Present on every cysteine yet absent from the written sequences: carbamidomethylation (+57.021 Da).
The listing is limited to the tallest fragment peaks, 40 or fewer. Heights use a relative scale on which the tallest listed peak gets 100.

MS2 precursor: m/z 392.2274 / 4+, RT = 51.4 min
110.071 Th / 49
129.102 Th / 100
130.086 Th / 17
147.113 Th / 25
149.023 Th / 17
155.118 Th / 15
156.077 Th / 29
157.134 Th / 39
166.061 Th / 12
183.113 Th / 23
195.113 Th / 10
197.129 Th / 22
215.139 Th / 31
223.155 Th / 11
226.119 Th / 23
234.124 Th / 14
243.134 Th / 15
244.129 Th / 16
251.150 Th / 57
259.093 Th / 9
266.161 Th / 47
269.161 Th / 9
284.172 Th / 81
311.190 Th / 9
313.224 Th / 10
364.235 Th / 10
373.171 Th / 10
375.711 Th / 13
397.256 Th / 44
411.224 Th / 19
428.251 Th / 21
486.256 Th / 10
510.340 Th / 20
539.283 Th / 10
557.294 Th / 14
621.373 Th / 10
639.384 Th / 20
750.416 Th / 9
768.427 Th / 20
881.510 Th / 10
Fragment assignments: 147.113 -> y1+, 284.172 -> y2+, 397.256 -> y3+, 510.340 -> y4+, 639.384 -> y5+, 768.427 -> y6+, 881.510 -> y7+, 313.224 -> b3+, 428.251 -> b4+, 129.102 -> y1-H2O+, 130.086 -> y1-NH3+, 266.161 -> y2-H2O+, 621.373 -> y5-H2O+, 311.190 -> y5-H2O++, 750.416 -> y6-H2O+, 375.711 -> y6-H2O++, 183.113 -> b2-NH3+, 411.224 -> b4-NH3+, 215.139 -> internal EL-CO, 223.155 -> internal LH-CO, 243.134 -> internal EL, 244.129 -> internal DK, 251.150 -> internal LH, 259.093 -> internal EE, 364.235 -> internal LLH, 373.171 -> internal DKE, 486.256 -> internal IDKE, 110.071 -> imm(H)
Rank 1: KAIDKELEELLHK
Confidence in the match: highly likely, 95%
Modifications: none; Molecular formula: C70H120N18O22; Precursor error: -1.3 ppm; Explained intensity: 77%; Bond coverage: 9 of 12; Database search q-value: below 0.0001; Order taken from the database: K1-I3, K5-E6

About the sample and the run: Organisms in this study: Sulfurospirillum multivorans and Sulfurospirillum cavolei NBRC 109482. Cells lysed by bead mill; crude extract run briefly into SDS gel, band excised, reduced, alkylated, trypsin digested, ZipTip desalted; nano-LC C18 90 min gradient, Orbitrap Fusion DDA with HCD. Sample details: material: cells; extract: crude extract, short SDS gel cleanup. Enzyme: trypsin. Spectra were recorded on Orbitrap Fusion using HCD fragmentation.